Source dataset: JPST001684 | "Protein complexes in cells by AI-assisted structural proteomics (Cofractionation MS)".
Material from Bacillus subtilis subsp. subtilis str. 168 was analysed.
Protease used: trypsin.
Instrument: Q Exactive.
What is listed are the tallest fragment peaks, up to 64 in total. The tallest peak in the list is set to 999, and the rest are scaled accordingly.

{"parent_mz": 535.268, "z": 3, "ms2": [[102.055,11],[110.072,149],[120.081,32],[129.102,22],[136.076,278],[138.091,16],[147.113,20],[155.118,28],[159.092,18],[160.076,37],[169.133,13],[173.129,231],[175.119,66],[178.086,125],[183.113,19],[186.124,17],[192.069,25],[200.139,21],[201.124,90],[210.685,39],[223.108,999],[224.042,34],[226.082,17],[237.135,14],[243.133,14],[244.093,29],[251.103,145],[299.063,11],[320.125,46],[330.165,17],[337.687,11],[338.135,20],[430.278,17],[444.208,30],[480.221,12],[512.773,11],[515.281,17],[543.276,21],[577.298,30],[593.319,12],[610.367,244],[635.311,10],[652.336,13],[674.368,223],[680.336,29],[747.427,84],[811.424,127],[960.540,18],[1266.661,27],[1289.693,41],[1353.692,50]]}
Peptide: SYSLENVHPM(ox)AALR, very high
Mods: oxidation on M10; Molecular formula: C69H110N20O22S; Matched intensity: 85%; Protein: Citrate synthase 2 (citZ, P39120); Location: 82-95; Taxon: Bacillus subtilis
Labelled peaks: 102.055 [imm. E], 110.072 [imm. H], 136.076 [imm. Y], 173.129 [SL-CO internal], 175.119 [y1], 183.113 [SL-H2O internal], 201.124 [SL internal], 223.108 [a2], 226.082 [EN-H2O internal], 237.135 [VH internal], 243.133 [LE internal], 244.093 [EN internal], 251.103 [b2], 320.125 [b3-H2O], 330.165 [SLE internal], 337.687 [y6++], 338.135 [b3], 430.278 [y4], 444.208 [SLEN internal], 480.221 [ENVH internal], 512.773 [y9++], 577.298 [y10++], 610.367 [y6-CH4SO], 674.368 [y6], 747.427 [y7-CH4SO], 811.424 [y7], 960.540 [y9-CH4SO], 1266.661 [y11], 1289.693 [y12-CH4SO], 1353.692 [y12]